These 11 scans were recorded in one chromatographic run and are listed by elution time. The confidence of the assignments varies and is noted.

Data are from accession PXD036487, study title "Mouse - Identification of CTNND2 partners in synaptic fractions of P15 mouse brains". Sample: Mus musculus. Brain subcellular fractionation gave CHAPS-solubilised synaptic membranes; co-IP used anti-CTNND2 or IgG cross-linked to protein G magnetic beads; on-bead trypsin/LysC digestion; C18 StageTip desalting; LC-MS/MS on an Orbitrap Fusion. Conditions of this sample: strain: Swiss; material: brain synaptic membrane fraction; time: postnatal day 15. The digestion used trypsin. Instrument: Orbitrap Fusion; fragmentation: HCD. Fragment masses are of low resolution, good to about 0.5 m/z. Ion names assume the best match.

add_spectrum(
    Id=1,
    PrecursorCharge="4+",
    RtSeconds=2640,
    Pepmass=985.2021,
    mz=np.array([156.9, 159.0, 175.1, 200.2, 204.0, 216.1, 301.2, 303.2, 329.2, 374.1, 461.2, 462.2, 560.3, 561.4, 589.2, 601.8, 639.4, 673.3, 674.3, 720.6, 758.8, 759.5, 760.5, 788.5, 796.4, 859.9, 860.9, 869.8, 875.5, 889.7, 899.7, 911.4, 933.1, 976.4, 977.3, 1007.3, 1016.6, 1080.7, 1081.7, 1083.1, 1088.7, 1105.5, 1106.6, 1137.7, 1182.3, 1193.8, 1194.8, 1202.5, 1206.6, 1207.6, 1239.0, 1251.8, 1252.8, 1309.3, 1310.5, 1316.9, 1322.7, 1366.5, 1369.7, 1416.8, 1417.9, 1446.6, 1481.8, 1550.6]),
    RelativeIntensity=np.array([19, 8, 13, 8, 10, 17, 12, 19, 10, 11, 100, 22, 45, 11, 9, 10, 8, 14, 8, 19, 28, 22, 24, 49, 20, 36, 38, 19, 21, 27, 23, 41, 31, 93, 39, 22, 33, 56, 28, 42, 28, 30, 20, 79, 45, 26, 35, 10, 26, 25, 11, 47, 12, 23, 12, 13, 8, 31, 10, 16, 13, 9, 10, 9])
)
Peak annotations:
175.1 → y1 +R
303.2 → y2 +Q
374.1 → y3 +A
461.2 → y4 +S
560.3 → y5 +V
673.3 → y6 +L
760.5 → y7 +S
875.5 → y8 +D
976.4 → y9 +T
1105.5 → y10 +E
1206.6 → y11 +T
1550.6 → y14 +DND
889.7 → y16 2+ +NL
159.0 → b2 +TG
216.1 → b3 +G
329.2 → b4 +I
1080.7 → b22 2+
720.6 → b22 3+
1137.7 → b23 2+ +N
758.8 → b23 3+
1193.8 → b24 2+ +L
796.4 → b24 3+
1251.8 → b25 2+ +D
1366.5 → b27 2+ +ND
911.4 → b27 3+
1416.8 → b28 2+ +T
462.2 → y4 iso1
561.4 → y5 iso1
674.3 → y6 iso1
977.3 → y9 iso1
1106.6 → y10 iso1
Possible peptides: {"TGGIGDSRPPSFHPHASGGSQENLDNDTETDSLVSAQR at M+1": "very low, 25%", "TGGIGDSR(cit)PPSFHPHASGGSQENLDNDTETDSLVSAQR": "very low, 25%", "TGGIGDSRPPSFHPHASGGSQ(deam)ENLDNDTETDSLVSAQR": "very low, 15%", "TGGIGDSRPPSFHPHASGGSQEN(deam)LDNDTETDSLVSAQR": "very low, 10%"}
Measured neutral mass: 3936.779 Da (M+1 peak)

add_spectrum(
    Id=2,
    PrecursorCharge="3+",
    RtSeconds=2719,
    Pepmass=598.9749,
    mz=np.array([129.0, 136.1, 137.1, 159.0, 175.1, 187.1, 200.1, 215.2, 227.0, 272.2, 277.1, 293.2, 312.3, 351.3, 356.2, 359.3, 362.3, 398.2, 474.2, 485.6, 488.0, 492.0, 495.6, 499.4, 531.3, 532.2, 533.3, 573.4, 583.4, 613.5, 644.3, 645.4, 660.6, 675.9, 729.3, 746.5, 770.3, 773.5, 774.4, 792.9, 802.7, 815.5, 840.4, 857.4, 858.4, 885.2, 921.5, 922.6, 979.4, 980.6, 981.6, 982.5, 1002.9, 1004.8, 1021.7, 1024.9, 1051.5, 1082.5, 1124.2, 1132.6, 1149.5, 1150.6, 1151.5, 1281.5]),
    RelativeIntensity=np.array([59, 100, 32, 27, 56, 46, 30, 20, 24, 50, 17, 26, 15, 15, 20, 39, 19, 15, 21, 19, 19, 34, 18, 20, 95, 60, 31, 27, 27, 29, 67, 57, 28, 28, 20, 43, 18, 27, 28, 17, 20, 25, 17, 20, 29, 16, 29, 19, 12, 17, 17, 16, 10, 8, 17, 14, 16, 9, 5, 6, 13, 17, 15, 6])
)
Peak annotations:
175.1 → y1 +R
359.3 → y3 +LA
474.2 → y4 +D
531.3 → y5 +G
644.3 → y6 +L
773.5 → y7 +E
200.1 → b2 +AK
398.2 → b4 +VV
293.2 → b6 2+ +EG
770.3 → b8 +EG
857.4 → b9 +S
1149.5 → b11 +YE
660.6 → b13 2+ +LG
774.4 → b15 2+ +DL
840.4 → b9-NH3
1132.6 → b11-NH3
136.1 → immonium Y
Possible peptides: {"AKVVEGEGSYELGDLAR at M+2": "high, 99%"}
PTMs: none
Intensity explained: 35%
Measured neutral mass: 1793.903 Da (M+2 peak)
Residues whose order the peaks leave open: A1-K2, E5-G6, E7-G8

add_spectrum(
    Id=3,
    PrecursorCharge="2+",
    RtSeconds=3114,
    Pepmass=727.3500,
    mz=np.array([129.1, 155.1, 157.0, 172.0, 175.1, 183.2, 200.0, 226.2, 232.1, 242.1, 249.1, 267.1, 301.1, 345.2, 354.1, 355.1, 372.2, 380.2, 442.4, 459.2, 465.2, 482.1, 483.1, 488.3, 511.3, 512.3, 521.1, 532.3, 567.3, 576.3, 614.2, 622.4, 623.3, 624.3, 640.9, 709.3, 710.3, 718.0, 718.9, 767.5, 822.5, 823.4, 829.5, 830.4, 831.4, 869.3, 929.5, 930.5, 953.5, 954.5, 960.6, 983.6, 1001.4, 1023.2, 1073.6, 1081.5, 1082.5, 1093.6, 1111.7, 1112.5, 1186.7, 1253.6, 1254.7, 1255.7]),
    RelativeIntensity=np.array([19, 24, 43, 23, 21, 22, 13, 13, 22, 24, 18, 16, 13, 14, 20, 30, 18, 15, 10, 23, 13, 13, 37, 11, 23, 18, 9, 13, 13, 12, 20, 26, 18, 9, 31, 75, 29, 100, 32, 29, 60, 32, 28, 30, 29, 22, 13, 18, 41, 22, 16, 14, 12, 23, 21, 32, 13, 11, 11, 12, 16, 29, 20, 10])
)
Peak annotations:
175.1 → y1 +R
232.1 → y2 +G
345.2 → y3 +L
459.2 → y4 +N
622.4 → y5 +Y
709.3 → y6 +S
822.5 → y7 +L
953.5 → y8 +M
1081.5 → y9 +Q
1253.6 → y11 +GD
200.0 → b2 +QA
372.2 → b4 +GD
157.0 → y1-H2O
183.2 → b2-NH3
354.1 → b4-H2O
355.1 → b4-NH3
483.1 → b5-NH3
614.2 → b6-NH3
172.0 → a2
718.0 → parent-H2O 2+
710.3 → y6 iso1
823.4 → y7 iso1
954.5 → y8 iso1
1082.5 → y9 iso1
1254.7 → y11 iso1
Possible peptides: {"QAGDQMLSYNLGR at M+1": "high, 99%"}
PTMs: none
Intensity explained: 53%
Measured neutral mass: 1452.685 Da (M+1 peak)
Residues whose order the peaks leave open: Q1-A2, G3-D4

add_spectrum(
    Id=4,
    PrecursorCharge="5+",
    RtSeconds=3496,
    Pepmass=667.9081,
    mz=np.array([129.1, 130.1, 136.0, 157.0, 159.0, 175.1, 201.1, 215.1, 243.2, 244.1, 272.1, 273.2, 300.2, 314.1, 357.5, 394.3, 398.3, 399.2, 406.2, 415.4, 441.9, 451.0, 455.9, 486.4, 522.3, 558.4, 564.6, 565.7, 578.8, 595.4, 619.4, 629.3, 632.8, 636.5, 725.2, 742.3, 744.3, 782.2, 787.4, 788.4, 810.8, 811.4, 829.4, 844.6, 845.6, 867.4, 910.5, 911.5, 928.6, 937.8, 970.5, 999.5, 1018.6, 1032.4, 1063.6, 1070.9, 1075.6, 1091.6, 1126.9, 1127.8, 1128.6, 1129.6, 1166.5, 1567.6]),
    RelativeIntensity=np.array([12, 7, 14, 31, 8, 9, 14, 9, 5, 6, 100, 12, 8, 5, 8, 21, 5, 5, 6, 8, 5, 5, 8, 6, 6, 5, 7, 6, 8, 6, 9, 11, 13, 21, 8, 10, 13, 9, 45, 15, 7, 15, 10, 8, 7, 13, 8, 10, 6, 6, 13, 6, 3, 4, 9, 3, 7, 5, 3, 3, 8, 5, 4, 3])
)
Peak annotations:
175.1 → y1 +R
999.5 → y11
1128.6 → y12 +E
1063.6 → y36 3+
725.2 → b18 2+
782.2 → b20 2+ +GG
810.8 → b21 2+ +G
157.0 → y1-H2O or y2 2+
1129.6 → y12 iso1
Possible peptides: {"SGGGPPNGRGGPGGGGMVGGGGHRPHEGPGGSMGSGHR at M+3": "fairly high, 90%"}
PTMs: none
Intensity explained: 14%
Measured neutral mass: 3334.504 Da (M+3 peak)
Residues whose order the peaks leave open: S1-G2, G3-V18, G22-H26, G28-H37

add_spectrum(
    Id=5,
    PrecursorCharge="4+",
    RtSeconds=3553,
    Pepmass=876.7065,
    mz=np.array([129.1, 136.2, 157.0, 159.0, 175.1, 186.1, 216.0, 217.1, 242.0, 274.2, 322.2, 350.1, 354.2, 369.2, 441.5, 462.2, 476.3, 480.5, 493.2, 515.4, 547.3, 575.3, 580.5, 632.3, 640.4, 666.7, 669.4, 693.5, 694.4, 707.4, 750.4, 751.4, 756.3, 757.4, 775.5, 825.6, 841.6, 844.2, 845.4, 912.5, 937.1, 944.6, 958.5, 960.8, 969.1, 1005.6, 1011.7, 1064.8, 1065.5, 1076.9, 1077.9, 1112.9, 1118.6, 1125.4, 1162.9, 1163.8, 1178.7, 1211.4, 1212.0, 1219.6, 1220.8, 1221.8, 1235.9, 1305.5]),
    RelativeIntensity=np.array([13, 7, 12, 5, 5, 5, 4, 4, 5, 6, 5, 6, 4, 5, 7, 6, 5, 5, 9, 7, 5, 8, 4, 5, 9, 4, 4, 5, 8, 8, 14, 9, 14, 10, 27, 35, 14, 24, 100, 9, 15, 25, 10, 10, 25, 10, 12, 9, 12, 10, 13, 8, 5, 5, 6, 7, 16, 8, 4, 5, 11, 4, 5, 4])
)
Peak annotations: none made
Possible peptides: no confident match
Measured neutral mass: 3502.797 Da

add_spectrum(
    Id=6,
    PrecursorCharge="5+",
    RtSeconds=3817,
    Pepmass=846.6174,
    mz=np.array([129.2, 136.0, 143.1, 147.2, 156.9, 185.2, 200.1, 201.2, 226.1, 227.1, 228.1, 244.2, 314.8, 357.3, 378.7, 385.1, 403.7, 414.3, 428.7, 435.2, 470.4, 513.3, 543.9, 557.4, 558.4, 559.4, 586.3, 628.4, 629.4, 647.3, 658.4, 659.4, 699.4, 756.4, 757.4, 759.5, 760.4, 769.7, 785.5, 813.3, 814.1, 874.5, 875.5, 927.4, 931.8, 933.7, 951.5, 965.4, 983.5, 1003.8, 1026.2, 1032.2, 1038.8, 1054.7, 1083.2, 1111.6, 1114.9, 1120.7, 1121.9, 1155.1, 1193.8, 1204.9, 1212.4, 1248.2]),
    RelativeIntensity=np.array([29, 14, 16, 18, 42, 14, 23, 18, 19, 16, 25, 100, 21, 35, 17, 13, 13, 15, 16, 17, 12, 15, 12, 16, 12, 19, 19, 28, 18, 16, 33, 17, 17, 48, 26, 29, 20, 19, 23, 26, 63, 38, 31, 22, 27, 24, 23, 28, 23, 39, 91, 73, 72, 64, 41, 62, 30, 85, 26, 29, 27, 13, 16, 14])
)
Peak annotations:
147.2 → y1 +K
244.2 → y2 +P
357.3 → y3 +L
470.4 → y4 +I
557.4 → y5 +S
658.4 → y6 +T
759.5 → y7 +T
874.5 → y8 +D
1193.8 → y22 2+
1038.8 → y29 3+
414.3 → b4
513.3 → b5 +V
628.4 → b6 +D
314.8 → b6 2+
756.4 → b7 +Q
378.7 → b7 2+
983.5 → b9 +IN
1032.2 → b29 3+
129.2 → y1-H2O
143.1 → a2
659.4 → y6 iso1
757.4 → b7 iso1
Possible peptides: {"GLKDVDQINMDSTSSLHGSSLHRPSTELSMEDTTSILPK at M+2": "high, 99%"}
PTMs: none
Intensity explained: 38%
Measured neutral mass: 4228.051 Da (M+2 peak)
Residues whose order the peaks leave open: G1-D4, I8-N9, D11-H17, G18-S29, M30-E31

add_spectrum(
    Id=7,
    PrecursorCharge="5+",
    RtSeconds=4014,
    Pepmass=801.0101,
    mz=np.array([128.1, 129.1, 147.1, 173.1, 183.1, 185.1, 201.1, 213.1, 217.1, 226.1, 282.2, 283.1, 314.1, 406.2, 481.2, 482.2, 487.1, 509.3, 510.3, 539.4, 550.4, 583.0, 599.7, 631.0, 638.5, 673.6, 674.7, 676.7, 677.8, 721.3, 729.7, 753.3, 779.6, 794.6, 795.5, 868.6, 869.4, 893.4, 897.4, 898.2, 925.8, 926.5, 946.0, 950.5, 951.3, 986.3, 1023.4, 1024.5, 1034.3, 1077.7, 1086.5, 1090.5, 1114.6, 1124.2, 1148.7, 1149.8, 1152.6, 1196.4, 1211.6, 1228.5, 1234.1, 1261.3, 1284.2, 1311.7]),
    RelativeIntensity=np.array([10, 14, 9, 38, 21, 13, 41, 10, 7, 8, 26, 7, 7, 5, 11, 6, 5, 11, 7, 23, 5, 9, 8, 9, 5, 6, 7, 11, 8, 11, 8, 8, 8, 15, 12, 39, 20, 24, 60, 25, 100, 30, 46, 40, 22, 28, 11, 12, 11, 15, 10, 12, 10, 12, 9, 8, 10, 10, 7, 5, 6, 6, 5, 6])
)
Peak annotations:
147.1 → y1 +K
673.6 → y6
1077.7 → y10
539.4 → y10 2+
583.0 → y11 2+ +S
1124.2 → y30 3+
201.1 → b2 +VT
950.5 → b17 2+
1196.4 → b21 2+
129.1 → y1-H2O
183.1 → b2-H2O
282.2 → b3-H2O
173.1 → a2
Possible peptides: {"VTVLDTNDNAPKFERPTYEAELSENSPIGHSVIQVK at M+3": "medium, 80%"}
Measured neutral mass: 4000.014 Da (M+3 peak)

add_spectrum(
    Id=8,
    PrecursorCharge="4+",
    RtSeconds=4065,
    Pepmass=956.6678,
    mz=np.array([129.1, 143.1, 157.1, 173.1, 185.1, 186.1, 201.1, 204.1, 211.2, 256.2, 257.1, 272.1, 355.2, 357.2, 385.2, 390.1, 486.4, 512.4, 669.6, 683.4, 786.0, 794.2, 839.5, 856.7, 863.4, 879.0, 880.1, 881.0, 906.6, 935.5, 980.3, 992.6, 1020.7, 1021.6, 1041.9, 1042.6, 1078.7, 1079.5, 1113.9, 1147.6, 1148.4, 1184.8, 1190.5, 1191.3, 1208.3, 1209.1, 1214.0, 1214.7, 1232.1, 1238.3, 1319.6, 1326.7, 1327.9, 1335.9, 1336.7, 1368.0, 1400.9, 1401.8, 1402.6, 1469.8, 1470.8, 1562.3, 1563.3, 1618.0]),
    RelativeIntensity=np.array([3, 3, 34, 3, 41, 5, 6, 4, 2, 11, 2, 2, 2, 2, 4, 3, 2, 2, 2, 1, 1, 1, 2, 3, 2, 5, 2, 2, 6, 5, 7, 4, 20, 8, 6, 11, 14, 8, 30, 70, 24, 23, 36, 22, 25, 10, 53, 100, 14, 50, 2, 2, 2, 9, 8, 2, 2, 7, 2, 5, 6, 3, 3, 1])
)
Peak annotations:
204.1 → y2 +GK
390.1 → y3 +W
980.3 → y28 3+
1562.3 → y30 2+ +GQ
1041.9 → y30 3+
1147.6 → y33 3+ +TSQ
1190.5 → y34 3+ +E
1214.0 → y35 3+ +A
185.1 → b2 +LA
256.2 → b3 +A
385.2 → b4 +E
129.1 → y1-H2O
1191.3 → y23-H2O 2+
157.1 → a2
357.2 → a4
1078.7 → y21 2+ or y31-H2O 3+
1113.9 → b22 2+ or y32 3+
Possible peptides: {"LAAETSQGQHM(ox)GTD(-h2o)ELDGLLCGETNGKDTESSGCWGK": "very low, 10%", "LAAETSQGQHM(ox)GTDE(-h2o)LDGLLCGETNGKDTESSGCWGK": "very low, 10%", "LAAETSQGQHM(ox)GTDELD(-h2o)GLLCGETNGKDTESSGCWGK": "very low, 5%", "LAAETSQGQHM(ox)GT(-h2o)DELDGLLCGETNGKDTESSGCWGK": "very low, 5%"}
Measured neutral mass: 3822.642 Da

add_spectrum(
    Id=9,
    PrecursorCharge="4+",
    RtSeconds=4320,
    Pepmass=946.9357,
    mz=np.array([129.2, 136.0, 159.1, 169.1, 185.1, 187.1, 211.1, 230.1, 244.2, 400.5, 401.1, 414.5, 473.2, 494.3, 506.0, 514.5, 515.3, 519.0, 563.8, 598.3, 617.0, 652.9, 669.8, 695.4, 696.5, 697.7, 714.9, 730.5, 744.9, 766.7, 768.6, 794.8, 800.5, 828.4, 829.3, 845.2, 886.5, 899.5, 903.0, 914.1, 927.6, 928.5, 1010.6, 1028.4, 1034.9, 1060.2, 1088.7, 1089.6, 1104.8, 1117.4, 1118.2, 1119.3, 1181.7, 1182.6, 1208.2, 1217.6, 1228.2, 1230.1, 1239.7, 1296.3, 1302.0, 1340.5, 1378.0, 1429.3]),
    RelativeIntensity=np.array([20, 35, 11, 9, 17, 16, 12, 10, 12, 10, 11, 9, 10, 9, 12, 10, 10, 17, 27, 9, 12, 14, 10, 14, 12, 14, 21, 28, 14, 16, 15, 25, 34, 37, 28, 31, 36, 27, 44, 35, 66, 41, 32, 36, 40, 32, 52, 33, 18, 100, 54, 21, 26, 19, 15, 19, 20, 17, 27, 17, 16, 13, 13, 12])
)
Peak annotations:
563.8 → y10 2+
730.5 → y13 2+ +AFD
845.2 → y15 2+ +TQ
1060.2 → y19 2+
1088.7 → y20 2+ +G
1117.4 → y21 2+ +G
1181.7 → y22 2+ +E
1296.3 → y24 2+ +ND
1378.0 → y25 2+ +Y
828.4 → b7
927.6 → b8 +V
1028.4 → b9 +T
1230.1 → y23-H2O 2+
1010.6 → b9-H2O
899.5 → a8
136.0 → immonium Y
928.5 → b8 iso1
Possible peptides: {"DDVRDNIVTYNDEGGGEEDTQAFDIGTLRNPEAR at M+3": "medium, 65%", "DDVRDNIVTYNDEGGGEEDTQ(deam)AFDIGTLRNPEAR at M+2": "very low, 15%", "DDVRDNIVTYNDEGGGEEDTQAFDIGTLRN(deam)PEAR at M+2": "very low, 10%"}
Measured neutral mass: 3783.714 Da (M+3 peak)

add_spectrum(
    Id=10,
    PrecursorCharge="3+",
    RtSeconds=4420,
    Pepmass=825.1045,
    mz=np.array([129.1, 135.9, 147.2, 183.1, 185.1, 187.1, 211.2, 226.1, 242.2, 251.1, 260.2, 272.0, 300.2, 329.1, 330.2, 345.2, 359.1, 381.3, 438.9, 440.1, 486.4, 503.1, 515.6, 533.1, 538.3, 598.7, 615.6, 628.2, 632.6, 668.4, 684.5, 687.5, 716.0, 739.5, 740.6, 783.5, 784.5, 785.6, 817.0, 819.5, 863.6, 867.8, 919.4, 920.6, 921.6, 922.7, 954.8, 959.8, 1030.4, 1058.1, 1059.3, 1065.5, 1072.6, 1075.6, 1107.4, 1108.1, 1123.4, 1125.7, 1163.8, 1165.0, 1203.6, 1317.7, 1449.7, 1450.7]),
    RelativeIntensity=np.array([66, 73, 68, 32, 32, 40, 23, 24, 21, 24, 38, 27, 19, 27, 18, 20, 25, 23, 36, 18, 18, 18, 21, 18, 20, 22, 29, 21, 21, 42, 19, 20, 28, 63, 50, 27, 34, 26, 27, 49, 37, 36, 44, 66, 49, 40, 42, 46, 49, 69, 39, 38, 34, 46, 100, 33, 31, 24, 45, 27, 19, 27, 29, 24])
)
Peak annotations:
147.2 → y1 +K
260.2 → y2 +L
739.5 → y7
438.9 → y8 2+ +H
783.5 → b7
1075.6 → b9 +EY
1203.6 → b10 +Q
1449.7 → b12 +MD
867.8 → b14 2+ +FH
959.8 → b16 2+ +PS
1107.4 → b19 2+ +PVV
1163.8 → b20 2+ +L
1317.7 → b11-NH3
129.1 → a1 or y1-H2O
242.2 → a2 or y2-H2O
538.3 → b9 2+ or y5-NH3
135.9 → immonium Y
1450.7 → b12 iso1
Possible peptides: {"RLSVLVDEYQMDFHPSPVVLK at M+1": "high, 99%"}
PTMs: none
Intensity explained: 35%
Measured neutral mass: 2472.292 Da (M+1 peak)
Residues whose order the peaks leave open: R1-D7, E8-Y9, M11-D12, P15-S16, P17-V19

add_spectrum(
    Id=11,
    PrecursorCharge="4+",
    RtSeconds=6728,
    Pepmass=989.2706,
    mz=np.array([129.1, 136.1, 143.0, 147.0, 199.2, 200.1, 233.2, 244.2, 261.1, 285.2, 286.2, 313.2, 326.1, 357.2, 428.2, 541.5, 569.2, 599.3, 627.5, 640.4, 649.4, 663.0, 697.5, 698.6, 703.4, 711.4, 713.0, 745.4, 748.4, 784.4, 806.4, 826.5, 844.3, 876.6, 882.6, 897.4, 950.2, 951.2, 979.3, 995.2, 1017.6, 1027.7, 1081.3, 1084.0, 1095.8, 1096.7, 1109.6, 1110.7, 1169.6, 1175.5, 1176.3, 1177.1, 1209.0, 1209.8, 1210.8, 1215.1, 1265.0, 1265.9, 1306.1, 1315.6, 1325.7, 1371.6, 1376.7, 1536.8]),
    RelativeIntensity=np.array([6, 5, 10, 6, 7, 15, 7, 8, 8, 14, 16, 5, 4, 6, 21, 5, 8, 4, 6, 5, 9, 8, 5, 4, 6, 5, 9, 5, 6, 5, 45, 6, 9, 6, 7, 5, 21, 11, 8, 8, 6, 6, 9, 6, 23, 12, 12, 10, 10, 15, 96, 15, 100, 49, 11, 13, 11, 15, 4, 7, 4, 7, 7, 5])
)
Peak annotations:
147.0 → y1 +K
649.4 → y6
748.4 → y7 +V
876.6 → y8 +K
1376.7 → y12
745.4 → y13 2+ +L
950.2 → y17 2+
1095.8 → y20 2+ +GFS
1209.0 → y22 2+ +PE
806.4 → y22 3+
1371.6 → y25 2+ +IVL
1081.3 → y30 3+
143.0 → b2 +AA
200.1 → b3 +G
428.2 → b5 +LD
711.4 → b8 +PGE
897.4 → b10 +GE
663.0 → b14 2+
1536.8 → b16 +VL
1027.7 → b21 2+
129.1 → y1-H2O
285.2 → a4
1265.0 → y23 2+ or y36-H2O 3+
Possible peptides: {"AAGLDPGEGEEGKIVLPEGFSPIQALEELEKVGNFLAK at M+2": "fairly high, 90%"}
PTMs: none
Intensity explained: 43%
Measured neutral mass: 3953.053 Da (M+2 peak)
Residues whose order the peaks leave open: L4-D5, P6-E8, G9-E10, E11-K13, V15-L16, P17-E18, G19-S21, P22-A25, E27-E30, G33-A37